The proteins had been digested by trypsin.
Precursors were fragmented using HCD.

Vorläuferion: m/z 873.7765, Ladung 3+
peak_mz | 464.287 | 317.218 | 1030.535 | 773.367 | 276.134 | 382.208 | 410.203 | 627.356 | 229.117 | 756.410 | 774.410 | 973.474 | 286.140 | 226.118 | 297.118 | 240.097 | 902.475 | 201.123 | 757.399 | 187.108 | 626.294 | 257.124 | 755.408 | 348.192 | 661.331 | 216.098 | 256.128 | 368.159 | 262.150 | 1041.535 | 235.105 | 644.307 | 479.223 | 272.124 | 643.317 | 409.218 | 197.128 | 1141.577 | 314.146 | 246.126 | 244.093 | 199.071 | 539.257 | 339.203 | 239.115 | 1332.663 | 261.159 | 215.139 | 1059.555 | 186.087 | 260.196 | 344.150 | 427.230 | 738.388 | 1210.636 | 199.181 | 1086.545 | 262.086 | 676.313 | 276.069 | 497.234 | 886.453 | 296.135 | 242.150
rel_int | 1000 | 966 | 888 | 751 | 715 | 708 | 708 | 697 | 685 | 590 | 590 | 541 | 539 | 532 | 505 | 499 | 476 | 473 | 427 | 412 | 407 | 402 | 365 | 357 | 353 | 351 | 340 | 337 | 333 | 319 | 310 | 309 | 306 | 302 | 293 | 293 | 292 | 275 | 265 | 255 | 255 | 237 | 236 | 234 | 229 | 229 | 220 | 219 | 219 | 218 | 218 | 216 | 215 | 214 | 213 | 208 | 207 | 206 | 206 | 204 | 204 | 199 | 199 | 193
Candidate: QQGISFLIGDVESSQGAFQYFGLK [0.99]
Theoretical neutral mass: 2618.3017 Da; Explained intensity: 65%; Bonds covered: 14 of 23; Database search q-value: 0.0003; Measured neutral mass: 2618.308 Da
Matched peaks: [(186.09, "int. QG"), (201.12, "int. IS"), (216.10, "int. SQ"), (229.12, "int. VE"), (235.11, "int. SF"), (239.12, "b2-H2O+"), (240.10, "b2-NH3+"), (257.12, "b2+"), (260.20, "y2+"), (261.16, "int. FL"), (272.12, "int. GDV"), (276.13, "int. FQ"), (286.14, "int. IGD"), (296.14, "b3-H2O+"), (297.12, "b3-NH3+"), (314.15, "b3+"), (317.22, "y3+"), (348.19, "int. ISF"), (368.16, "int. YFG"), (409.22, "b4-H2O+"), (410.20, "b4-NH3+"), (427.23, "b4+"), (464.29, "y4+"), (497.23, "b5-NH3+"), (627.36, "y5+"), (643.32, "b6-H2O+"), (644.31, "b6-NH3+"), (661.33, "b6+"), (738.39, "y6-NH3+"), (755.41, "y6+"), (756.41, "b7-H2O+"), (774.41, "b7+"), (902.48, "y7+"), (1030.54, "y9+"), (1041.54, "b10-H2O+"), (1059.56, "b10+"), (1332.66, "y12+")]